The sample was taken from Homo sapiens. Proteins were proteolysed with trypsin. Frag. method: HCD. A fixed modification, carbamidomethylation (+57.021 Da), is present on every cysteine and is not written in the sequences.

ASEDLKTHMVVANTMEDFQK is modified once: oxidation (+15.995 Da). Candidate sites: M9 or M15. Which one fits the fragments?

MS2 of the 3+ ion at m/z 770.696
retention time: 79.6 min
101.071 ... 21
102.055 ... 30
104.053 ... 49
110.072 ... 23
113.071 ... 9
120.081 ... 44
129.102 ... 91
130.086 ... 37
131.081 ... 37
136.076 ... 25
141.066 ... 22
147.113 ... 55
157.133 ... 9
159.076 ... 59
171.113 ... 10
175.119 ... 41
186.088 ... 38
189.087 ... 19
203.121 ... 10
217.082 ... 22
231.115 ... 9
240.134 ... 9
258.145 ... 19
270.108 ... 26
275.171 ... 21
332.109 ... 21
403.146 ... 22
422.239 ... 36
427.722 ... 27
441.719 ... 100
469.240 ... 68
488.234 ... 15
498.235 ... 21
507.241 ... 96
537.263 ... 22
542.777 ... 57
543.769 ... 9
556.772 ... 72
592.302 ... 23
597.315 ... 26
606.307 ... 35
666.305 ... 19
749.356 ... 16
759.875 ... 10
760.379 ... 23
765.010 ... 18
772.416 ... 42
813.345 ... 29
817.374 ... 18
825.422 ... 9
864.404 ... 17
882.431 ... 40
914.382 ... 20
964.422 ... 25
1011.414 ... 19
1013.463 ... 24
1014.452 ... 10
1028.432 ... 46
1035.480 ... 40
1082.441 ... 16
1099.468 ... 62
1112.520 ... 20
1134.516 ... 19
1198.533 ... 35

The modification lies on M15, hence ASEDLKTHMVVANTM[Oxidation]EDFQK. Ion evidence (b(9)++ at 507.241, b(10)++ at 556.772 and y(9) at 1099.468) fits M15, not M9.

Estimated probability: 99%
Annotation:
* 101.071 = Imm-Q
* 102.055 = Imm-E
* 104.053 = Imm-M
* 110.072 = Imm-H
* 120.081 = Imm-F
* 129.102 = y(1)-H2O
* 130.086 = y(1)-NH3
* 131.081 = a(2)
* 141.066 = b(2)-H2O
* 147.113 = y(1)
* 159.076 = b(2)
* 171.113 = internal VA
* 186.088 = internal AN
* 189.087 = internal SE-CO
* 203.121 = internal MV-CO
* 217.082 = internal SE
* 231.115 = internal MV
* 258.145 = y(2)-NH3
* 270.108 = b(3)-H2O
* 275.171 = y(2)
* 332.109 = internal SED
* 403.146 = b(4)
* 422.239 = y(3)
* 441.719 = b(8)++
* 498.235 = b(9)-H2O++
* 507.241 = b(9)++
* 537.263 = y(4)
* 556.772 = b(10)++
* 606.307 = b(11)++
* 666.305 = y(5)
* 765.010 = prec-NH3+++
* 813.345 = y(6)
* 882.431 = b(8)
* 914.382 = y(7)
* 1011.414 = y(8)-NH3
* 1013.463 = b(9)
* 1028.432 = y(8)
* 1082.441 = y(9)-NH3
* 1099.468 = y(9)
* 1198.533 = y(10)